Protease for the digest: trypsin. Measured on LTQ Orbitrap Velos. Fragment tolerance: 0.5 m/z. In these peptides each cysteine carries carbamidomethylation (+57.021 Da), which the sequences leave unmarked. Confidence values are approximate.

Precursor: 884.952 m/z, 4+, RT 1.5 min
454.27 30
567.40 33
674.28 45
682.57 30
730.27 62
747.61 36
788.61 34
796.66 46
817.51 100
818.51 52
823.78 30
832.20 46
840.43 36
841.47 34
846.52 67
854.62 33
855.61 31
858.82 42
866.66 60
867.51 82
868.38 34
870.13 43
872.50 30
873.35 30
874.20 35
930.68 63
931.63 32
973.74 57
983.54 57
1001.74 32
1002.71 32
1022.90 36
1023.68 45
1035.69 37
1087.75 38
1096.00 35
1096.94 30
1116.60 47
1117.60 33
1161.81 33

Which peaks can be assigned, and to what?
y4: 454.27
y5 +L: 567.40
y6 +Y: 730.27
y7 +S: 817.51
y8 +L: 930.68
y9 +A: 1001.74
y10 +D: 1116.60
y19²⁺: 973.74
y21²⁺ +EV: 1087.75
b13²⁺: 796.66
b14²⁺ +A: 832.20
b21²⁺: 1161.81
b11²⁺ or y20³⁺: 682.57
y7 M+1: 818.51
y8 M+1: 931.63
y10 M+1: 1117.60

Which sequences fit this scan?
NHSHLWKPLLHEVATGSLDEGVDALSYLAHAR, probability 0.99

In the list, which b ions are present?
b13, b14 and b21.

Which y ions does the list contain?
y4, y5, y6, y7, y8, y9, y10, y19 and y21.